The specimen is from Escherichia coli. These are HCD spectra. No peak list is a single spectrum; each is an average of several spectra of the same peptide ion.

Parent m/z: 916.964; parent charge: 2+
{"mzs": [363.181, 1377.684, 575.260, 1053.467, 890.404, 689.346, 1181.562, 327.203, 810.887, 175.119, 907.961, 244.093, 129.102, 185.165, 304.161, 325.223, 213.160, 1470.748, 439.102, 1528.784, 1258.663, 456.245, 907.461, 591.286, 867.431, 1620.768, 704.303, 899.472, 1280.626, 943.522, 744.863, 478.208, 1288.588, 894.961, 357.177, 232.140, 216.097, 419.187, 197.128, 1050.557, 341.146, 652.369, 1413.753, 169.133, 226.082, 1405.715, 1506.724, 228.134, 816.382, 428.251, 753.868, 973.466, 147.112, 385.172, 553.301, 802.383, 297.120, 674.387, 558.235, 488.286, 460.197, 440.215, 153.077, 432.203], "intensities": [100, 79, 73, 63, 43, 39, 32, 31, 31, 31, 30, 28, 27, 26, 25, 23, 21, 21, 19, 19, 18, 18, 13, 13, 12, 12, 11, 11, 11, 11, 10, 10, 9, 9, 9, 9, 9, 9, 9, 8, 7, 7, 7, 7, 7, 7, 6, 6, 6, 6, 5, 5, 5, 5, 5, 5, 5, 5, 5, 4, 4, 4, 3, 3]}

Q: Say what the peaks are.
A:
175.119: y1
363.181: y3
478.208: y4
575.260: y5
704.303: y6
890.404: y8
1053.467: y9
1181.562: y10
591.286: y10++
1280.626: y11
1377.684: y12
689.346: y12++
1506.724: y13
753.868: y13++
1620.768: y14
810.887: y14++
867.431: y15++
213.160: b2
327.203: b3
456.245: b4
553.301: b5
652.369: b6
943.522: b8
1258.663: b11
1470.748: b13
460.197: y4-H2O
558.235: y5-NH3
744.863: y13-H2O++
185.165: a2
428.251: a4
907.961: precursor-H2O++
169.133: int PV-CO
197.128: int PV
216.097: int NE-CO
226.082: int NE-H2O
228.134: int IN
244.093: int NE
325.223: int PVK
341.146: int NEP
357.177: int INE
440.215: int NEPV
488.286: int PVKY
674.387: int PVKYSV

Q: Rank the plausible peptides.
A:
1. VINEPVKYSVEPN[Deamidated]GMR - very high, 99%

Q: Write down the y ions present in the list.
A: y1, y3, y4, y5, y6, y8, y9, y10, y11, y12, y13, y14 and y15.

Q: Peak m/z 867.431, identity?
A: You are looking at y15++ at m/z 867.431, which corresponds to the last 15 residues (INEPVKYSVEPNGMR), charge 2+.

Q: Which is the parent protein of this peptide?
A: Probable L,D-transpeptidase YnhG (ynhG, P76193), residues 232 to 247.